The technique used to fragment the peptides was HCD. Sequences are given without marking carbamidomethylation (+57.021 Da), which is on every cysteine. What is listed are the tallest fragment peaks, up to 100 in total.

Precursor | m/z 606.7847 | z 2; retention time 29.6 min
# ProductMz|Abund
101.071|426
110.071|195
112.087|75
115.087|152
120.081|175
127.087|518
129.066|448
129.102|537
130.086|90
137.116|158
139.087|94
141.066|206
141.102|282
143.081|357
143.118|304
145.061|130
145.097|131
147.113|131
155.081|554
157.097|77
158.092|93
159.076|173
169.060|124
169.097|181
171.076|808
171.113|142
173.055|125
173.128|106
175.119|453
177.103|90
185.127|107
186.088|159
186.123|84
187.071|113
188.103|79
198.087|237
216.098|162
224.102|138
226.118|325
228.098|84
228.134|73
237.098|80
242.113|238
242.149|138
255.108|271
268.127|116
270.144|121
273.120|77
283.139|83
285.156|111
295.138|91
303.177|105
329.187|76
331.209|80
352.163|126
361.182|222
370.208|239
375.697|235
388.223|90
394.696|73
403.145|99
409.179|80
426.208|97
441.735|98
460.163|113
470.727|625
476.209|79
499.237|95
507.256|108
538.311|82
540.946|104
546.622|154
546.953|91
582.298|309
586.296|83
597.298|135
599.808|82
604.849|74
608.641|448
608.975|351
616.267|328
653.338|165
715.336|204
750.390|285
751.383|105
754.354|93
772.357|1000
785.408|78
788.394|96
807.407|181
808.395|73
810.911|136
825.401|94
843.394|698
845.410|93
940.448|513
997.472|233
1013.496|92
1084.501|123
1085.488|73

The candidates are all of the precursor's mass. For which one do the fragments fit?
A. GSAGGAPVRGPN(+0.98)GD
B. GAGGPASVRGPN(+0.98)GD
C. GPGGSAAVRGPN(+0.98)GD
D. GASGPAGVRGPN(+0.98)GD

D

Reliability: very strong, 99%
Marked peaks:
772.357: y8+
843.394: y9+
470.727: y10++
940.448: y10+
129.066: b2+
101.071: a2+
616.267: y6+
226.118: int GPA
255.108: b4-H2O+
242.113: int SGP
198.087: b3-H2O+
997.472: y11+
715.336: y7+
216.098: b3+
224.102: int SGP-H2O
597.298: b8+
352.163: b5-H2O+
173.055: y2-H2O+
1084.501: y12+
460.163: y5+
403.145: y4+
426.208: int RGPN(+0.98)
499.237: y11++
754.354: y8-H2O+
283.139: int GPAG
538.311: int PAGVRG
188.103: a3+
273.120: b4+
112.087: immonium R-NH3
228.134: int AGV